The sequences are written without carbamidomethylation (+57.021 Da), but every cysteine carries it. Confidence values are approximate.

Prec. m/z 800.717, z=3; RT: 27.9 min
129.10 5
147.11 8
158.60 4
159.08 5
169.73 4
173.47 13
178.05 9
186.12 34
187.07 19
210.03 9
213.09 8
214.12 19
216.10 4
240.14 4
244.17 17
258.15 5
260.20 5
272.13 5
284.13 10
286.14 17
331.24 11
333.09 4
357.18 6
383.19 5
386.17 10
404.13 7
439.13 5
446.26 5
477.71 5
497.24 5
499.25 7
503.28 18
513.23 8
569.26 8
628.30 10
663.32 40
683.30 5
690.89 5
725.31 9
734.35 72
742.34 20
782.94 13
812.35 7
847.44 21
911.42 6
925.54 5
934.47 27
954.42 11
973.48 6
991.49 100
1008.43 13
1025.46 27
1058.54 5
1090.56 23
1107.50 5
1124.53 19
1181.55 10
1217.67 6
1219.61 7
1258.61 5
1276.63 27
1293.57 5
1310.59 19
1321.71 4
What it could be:
1) NVGDIENPDAVGEVGSLACGDALK | very high
Modifications: only the fixed ones
Chemical formula: C99H162N28O39S
Theoretical neutral mass: 2399.1275 Da
Backbone bonds with an ion: 20 of 23
From protein: Nitrogen fixation protein NifU (nifU, Q1Q2D7)
Position in protein: 17-40
Protein's organism: Kuenenia stuttgartiensis
Fragment ions: 129.10 -> y1-18, 147.11 -> y1, 159.08 -> int(DA-28), 186.12 -> a2, 187.07 -> int(DA), 213.09 -> int(PD), 214.12 -> b2, 240.14 -> int(GSL-18), 258.15 -> int(GSL), 260.20 -> y2, 272.13 -> int(VGD), 284.13 -> int(PDA), 286.14 -> int(GDI), 331.24 -> y3, 333.09 -> int(CGD), 357.18 -> int(IEN), 383.19 -> int(PDAV), 386.17 -> b4, 404.13 -> int(ACGD), 446.26 -> y4, 499.25 -> b5, 503.28 -> y5, 569.26 -> int(PDAVGE), 628.30 -> b6, 663.32 -> y6, 725.31 -> b7-17, 734.35 -> y7, 742.34 -> b7, 847.44 -> y8, 934.47 -> y9, 954.42 -> b9, 973.48 -> y10-18, 991.49 -> y10, 1008.43 -> b10-17, 1025.46 -> b10, 1090.56 -> y11, 1107.50 -> b11-17, 1124.53 -> b11, 1181.55 -> b12, 1219.61 -> y12, 1258.61 -> y13-18, 1276.63 -> y13, 1293.57 -> b13-17, 1310.59 -> b13

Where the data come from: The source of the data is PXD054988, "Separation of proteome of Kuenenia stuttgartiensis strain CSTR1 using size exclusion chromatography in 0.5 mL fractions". Source species: Candidatus Kuenenia stuttgartensis. The sample: run type: fraction series; strain: CSTR1; material: cell extract; extract: size exclusion fraction F18 (0.5 mL); fraction: F18. The protease used was trypsin. Spectra were recorded on Orbitrap Fusion using HCD fragmentation.